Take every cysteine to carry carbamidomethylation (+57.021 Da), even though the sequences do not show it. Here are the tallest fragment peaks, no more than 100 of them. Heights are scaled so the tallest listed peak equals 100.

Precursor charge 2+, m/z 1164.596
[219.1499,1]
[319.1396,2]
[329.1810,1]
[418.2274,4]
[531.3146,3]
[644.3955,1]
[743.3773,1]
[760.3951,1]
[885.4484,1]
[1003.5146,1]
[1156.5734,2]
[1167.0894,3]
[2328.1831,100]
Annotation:
* 319.1396 = b3
* 329.1810 = y3-H2O
* 418.2274 = y4
* 531.3146 = y5
* 644.3955 = y6
* 743.3773 = b7-NH3
* 760.3951 = b7
* 1003.5146 = b9
* 2328.1831 = parent
Best candidate: NGFIQSLKDDPS[Dehydrated]QSANLLAEAK, unlikely, 15%; else NGFIQSLKDDPSQS[Dehydrated]ANLLAEAK, unlikely, 15%; else NGFIQSLKDD[Dehydrated]PSQSANLLAEAK, unlikely, 10%
Too few site-determining ions to place the modification firmly.
Measured neutral mass: 2327.177 Da

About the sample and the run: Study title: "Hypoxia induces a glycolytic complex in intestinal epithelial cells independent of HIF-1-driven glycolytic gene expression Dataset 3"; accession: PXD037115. Sampled organism(s): Homo sapiens. Experimental condition: strain: Caco-2; material: cells. Digest: trypsin. Data were collected on Q Exactive. Fragments with a clear isotope pattern were recalculated as singly charged ions.